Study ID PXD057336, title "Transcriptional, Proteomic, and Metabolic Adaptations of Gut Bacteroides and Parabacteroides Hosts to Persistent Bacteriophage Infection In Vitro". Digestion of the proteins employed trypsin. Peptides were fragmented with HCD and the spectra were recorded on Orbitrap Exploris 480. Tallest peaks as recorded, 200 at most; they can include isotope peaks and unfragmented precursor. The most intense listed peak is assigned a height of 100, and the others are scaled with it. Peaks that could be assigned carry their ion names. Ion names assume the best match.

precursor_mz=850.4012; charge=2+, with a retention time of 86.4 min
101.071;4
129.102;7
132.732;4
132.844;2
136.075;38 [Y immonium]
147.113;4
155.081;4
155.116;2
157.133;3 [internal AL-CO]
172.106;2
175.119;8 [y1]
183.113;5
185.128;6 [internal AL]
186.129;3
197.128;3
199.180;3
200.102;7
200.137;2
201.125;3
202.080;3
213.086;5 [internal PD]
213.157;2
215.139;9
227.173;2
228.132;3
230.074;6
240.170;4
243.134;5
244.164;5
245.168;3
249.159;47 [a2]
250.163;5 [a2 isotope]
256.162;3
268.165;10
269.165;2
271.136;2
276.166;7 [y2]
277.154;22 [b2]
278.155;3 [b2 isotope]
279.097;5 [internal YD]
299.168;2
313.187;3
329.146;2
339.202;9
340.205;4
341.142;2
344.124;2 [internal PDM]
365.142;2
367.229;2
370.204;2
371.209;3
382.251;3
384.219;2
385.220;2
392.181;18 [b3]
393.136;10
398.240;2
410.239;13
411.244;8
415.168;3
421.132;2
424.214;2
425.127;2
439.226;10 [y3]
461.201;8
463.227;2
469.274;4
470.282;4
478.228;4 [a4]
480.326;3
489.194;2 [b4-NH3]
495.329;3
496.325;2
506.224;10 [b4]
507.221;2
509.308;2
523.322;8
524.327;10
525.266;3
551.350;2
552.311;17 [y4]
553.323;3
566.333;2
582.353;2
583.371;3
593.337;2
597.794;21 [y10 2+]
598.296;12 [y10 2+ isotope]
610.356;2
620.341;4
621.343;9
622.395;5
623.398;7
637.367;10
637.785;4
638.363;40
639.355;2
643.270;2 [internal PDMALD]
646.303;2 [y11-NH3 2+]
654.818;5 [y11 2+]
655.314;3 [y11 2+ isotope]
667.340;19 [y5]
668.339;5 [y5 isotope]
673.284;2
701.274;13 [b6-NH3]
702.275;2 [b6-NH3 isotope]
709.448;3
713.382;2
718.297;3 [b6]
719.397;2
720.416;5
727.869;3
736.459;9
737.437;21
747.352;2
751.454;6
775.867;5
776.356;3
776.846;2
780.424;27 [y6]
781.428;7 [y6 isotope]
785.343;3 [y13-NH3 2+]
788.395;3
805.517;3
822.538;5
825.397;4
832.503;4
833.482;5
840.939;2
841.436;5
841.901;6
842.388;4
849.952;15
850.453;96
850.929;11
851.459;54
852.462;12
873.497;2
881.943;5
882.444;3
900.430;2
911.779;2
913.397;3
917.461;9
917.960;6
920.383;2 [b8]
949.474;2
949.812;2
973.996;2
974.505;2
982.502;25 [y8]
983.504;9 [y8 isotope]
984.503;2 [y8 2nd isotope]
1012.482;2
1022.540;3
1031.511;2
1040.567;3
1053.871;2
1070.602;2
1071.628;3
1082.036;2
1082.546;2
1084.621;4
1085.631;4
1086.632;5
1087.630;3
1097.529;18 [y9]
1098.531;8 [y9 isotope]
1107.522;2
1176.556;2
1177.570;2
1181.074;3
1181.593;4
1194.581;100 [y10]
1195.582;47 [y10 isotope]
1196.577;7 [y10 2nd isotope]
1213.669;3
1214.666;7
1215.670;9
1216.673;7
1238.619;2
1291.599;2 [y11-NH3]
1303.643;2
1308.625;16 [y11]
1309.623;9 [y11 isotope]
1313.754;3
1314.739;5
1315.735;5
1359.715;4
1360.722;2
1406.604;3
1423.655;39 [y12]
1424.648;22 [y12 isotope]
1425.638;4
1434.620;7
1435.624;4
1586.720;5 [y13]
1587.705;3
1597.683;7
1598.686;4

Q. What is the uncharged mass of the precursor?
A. Neutral mass = 2 × (m/z − 1.00728) = 1698.788 Da.

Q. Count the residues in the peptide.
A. 14 residues.

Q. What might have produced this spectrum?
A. IYDNPDMALDLYTR
Assignment confidence: confident, 99%

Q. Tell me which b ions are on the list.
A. b2, b3, b4, b6 and b8.